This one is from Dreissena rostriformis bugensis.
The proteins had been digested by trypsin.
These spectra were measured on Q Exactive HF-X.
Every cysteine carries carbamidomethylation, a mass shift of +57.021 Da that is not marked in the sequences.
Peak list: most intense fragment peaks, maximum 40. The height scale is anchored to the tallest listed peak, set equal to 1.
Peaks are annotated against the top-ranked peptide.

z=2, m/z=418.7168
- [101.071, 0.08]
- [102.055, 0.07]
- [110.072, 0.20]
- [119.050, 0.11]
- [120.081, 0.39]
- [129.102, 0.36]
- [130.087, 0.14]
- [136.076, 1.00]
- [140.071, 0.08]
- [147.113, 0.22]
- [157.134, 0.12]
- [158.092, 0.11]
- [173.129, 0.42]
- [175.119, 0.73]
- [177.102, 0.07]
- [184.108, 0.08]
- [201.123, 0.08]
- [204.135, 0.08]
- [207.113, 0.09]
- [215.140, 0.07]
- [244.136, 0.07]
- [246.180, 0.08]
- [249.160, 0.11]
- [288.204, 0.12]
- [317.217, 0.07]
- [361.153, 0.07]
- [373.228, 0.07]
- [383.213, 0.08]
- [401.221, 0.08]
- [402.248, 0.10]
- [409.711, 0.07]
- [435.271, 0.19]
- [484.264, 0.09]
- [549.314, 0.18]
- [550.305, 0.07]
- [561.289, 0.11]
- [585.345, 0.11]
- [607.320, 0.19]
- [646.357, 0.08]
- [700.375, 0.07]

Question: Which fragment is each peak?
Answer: y1 175.119, imm F 120.081, y5 607.320, y3 435.271, y2 288.204, y1-NH3 158.092, a1 101.071, p-H2O 2+ 409.711

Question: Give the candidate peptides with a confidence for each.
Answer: QTGDFLR
Reliability: 99%
Alternatives: nothing close